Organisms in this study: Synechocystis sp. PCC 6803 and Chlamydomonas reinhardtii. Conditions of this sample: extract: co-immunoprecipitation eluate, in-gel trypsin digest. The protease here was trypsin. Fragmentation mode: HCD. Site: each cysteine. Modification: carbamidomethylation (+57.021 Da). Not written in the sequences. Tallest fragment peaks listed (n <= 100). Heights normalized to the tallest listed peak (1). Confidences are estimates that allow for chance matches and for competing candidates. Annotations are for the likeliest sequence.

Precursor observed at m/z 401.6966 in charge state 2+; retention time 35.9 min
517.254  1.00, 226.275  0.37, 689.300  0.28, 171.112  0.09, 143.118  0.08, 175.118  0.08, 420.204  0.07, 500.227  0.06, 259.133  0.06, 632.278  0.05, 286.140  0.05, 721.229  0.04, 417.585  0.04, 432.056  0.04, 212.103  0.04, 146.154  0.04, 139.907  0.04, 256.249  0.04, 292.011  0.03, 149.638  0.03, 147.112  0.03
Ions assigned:
517.254: y4
689.300: y6
171.112: b2
143.118: a2
175.118: y1
420.204: y3
500.227: y4-NH3
259.133: y4++
632.278: y5
286.140: b3
212.103: int(PN)
Sequence: LGDPNMR, 0.99
Chemical formula: C32H55N11O11S
Calculated mass: 801.3803 Da
Error: -2.1 ppm
Cleavages seen: 5 of 6
Protein: glutamate--tRNA ligase (CHLRE_11g467547v5, A8JF35)
Location: 701-707
Organism: Chlamydomonas reinhardtii
Observed mass: 801.379 Da
Termini: one end was not made by the enzyme
Residues the ladder does not order: N5-M6